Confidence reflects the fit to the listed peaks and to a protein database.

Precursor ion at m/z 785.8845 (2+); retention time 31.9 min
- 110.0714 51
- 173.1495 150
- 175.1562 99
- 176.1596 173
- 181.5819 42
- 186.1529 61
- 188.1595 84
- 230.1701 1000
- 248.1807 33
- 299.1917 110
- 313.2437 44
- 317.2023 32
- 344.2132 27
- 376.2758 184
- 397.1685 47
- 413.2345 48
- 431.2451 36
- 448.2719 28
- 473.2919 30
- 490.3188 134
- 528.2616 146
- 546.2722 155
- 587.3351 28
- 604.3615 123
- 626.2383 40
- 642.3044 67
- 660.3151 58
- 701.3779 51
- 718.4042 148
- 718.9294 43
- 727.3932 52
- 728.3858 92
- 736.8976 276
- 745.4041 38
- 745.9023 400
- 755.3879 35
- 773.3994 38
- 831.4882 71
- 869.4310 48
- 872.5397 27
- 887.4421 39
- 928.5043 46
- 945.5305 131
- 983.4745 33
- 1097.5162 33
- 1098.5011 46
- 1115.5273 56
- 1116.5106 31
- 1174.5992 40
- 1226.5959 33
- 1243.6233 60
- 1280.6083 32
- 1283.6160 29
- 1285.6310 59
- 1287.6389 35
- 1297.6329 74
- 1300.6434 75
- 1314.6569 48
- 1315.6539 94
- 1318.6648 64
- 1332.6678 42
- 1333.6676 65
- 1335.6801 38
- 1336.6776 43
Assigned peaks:
* 376.2758 = y1 +K(tmt)
* 490.3188 = y2 +N
* 604.3615 = y3 +N
* 718.4042 = y4 +N
* 831.4882 = y5 +L
* 945.5305 = y6 +N
* 1174.5992 = y8 +ND
* 397.1685 = b1 +(tmt)-S(ph)
* 626.2383 = b3 +ND
* 473.2919 = y2-NH3
* 587.3351 = y3-NH3
* 701.3779 = y4-NH3
* 928.5043 = y6-NH3
* 413.2345 = b2-H3PO4
* 528.2616 = b3-H3PO4
* 642.3044 = b4-H3PO4
* 755.3879 = b5-H3PO4
* 869.4310 = b6-H3PO4
* 983.4745 = b7-H3PO4
* 1097.5162 = b8-H3PO4
* 736.8976 = precursor-H3PO4++
* 230.1701 = cleaved tag
Top hit: (tmt)-S(ph)NDNLNNNK(tmt)
How sure: 0.99
Mods: a TMT 6/10/11-plex tag on the N-terminus, phosphorylation on S1 and a TMT 6/10/11-plex tag on K9; Chemical formula: C55[13C]8H106N17[15N]2O25P; Precursor error: -0.6 ppm; Matched intensity: 49%; Bonds covered: 7 of 8; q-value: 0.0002; Order not shown by the fragments: N2-D3

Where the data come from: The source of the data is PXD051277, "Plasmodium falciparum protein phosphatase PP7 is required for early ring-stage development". Sample source (organism): Plasmodium falciparum 3D7. Conditions of this sample: strain: 3D7 DiCre PP7-HA:loxP; material: schizonts (saponin-lysed parasite pellet); medium: RPMI 1640 with Albumax II in human erythrocytes; extract: SMOAC phosphopeptide enrichment, basic reversed-phase fractionation; tmt channels: vehicle (DMSO) vs rapamycin-induced PP7 disruption, 5 each; fraction: fraction 4. Protein digestion was performed with trypsin. Instrument = Orbitrap Eclipse; fragmentation = HCD.